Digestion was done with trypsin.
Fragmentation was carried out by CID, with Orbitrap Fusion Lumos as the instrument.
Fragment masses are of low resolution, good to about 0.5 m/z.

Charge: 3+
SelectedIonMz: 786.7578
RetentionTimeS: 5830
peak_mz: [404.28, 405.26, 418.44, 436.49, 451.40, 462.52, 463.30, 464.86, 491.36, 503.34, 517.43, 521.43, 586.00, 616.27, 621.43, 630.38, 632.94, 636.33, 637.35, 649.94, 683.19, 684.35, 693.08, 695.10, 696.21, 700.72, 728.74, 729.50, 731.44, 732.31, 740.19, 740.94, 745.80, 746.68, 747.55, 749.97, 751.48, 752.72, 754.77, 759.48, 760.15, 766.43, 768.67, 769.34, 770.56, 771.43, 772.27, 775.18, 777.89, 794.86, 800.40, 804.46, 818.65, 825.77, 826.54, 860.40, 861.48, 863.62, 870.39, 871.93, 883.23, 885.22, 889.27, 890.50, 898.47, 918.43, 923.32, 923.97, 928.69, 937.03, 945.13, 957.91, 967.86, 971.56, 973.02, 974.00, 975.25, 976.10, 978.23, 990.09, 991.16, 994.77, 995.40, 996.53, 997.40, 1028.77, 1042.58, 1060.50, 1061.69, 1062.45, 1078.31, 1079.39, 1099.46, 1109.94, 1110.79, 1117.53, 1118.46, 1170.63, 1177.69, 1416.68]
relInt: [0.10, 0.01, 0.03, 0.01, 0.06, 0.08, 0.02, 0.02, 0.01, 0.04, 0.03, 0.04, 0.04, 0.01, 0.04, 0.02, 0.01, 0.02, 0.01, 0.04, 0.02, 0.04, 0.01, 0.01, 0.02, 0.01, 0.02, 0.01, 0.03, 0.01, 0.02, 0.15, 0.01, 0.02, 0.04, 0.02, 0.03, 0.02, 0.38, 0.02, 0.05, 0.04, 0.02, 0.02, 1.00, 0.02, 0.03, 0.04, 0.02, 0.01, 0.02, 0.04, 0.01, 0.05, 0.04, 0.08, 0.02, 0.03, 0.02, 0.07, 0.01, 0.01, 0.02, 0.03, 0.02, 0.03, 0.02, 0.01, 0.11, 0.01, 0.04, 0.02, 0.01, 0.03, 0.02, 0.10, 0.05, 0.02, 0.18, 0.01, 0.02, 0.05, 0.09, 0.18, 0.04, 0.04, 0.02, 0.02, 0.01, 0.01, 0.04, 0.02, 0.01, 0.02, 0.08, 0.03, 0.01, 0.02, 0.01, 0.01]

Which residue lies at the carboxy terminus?
R, arginine.

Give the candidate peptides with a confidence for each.
(+304.21)-ANPNVAGLEAGSIEDIVTQR
Reliability: 99%

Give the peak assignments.
978.23 b17++ | 740.94 b13-H2O++ | 928.69 b7 or b16++ | 404.28 y3 | 974.00 y8 | 860.40 y7 | 462.52 a2 | 503.34 y4 | 1028.77 b18++ | 731.44 y6 | 861.48 y7 iso1 | 405.26 y3 iso1 | 732.31 y6 iso1

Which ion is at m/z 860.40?
m/z 860.40: y7, the last 7 residues (EDIVTQR), charge 1+.

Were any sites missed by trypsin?
No, none.